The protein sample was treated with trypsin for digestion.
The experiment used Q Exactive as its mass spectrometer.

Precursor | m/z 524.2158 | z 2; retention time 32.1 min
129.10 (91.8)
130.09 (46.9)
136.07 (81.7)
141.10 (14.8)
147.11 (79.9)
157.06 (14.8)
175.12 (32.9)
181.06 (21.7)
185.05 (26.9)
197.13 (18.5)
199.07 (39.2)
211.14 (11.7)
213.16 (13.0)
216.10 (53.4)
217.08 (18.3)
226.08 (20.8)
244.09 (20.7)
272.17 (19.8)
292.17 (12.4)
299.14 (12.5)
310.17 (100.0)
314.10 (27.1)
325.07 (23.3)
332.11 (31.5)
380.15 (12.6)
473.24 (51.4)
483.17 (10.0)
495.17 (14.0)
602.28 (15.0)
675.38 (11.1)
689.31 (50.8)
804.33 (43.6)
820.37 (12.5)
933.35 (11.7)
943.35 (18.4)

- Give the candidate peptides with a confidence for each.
  1. NEDSEYYK, probability 99%

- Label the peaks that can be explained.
  y2: 310.17
y1-H2O: 129.10
imm. Y: 136.07
y1: 147.11
a2: 216.10
y3: 473.24
y5: 689.31
y1-NH3: 130.09
y6: 804.33
internal SE-H2O: 199.07
internal EDS: 332.11
internal EDS-H2O: 314.10
b2-H2O: 226.08
b2: 244.09
internal SE: 217.08
y4: 602.28
internal SEY: 380.15
y2-H2O: 292.17

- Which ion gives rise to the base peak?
  m/z 310.17 is assigned as y2, that is, the last 2 residues (YK), charge 1+.

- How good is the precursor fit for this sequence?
  From the calculated m/z, 524.2169, an error of -2.1 ppm follows.

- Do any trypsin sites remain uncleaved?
  No, none.

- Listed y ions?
  y1, y2, y3, y4, y5 and y6.